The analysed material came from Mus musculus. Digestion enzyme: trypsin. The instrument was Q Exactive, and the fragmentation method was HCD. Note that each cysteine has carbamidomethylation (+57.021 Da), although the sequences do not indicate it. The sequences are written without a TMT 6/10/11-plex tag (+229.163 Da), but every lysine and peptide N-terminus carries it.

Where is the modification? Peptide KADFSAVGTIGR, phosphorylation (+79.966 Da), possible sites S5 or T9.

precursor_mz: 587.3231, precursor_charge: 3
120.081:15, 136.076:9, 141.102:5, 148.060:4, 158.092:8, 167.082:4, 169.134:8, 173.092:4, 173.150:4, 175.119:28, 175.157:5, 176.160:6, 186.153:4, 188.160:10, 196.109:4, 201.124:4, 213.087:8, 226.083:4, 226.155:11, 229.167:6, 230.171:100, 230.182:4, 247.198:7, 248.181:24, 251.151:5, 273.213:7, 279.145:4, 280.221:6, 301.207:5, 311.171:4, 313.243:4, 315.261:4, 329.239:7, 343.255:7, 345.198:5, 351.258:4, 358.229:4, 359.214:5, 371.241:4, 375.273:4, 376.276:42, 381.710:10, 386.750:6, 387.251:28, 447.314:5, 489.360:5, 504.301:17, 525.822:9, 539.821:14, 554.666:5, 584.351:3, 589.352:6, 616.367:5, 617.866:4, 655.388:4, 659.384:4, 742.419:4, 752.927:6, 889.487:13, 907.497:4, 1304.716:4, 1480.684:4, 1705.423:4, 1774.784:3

T9 is the modified position, so the peptide reads KADFSAVGT(ph)IGR. A modification at T9 accounts for b5++ at 504.301, b6++ at 539.821 and b7++ at 589.352, whereas one at S5 does not.

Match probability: 99%
Peak assignments: 230.171 intact tag, 175.119 y1+, 387.251 b3++, 504.301 b5++, 120.081 immonium F, 539.821 b6++, 889.487 y9-H3PO4+, 158.092 y1-NH3+, 589.352 b7++, 554.666 parent-H3PO4+++, 617.866 b8++, 742.419 y8-H3PO4+, 659.384 b9-H3PO4++, 655.388 y7-H3PO4+, 584.351 y6-H3PO4+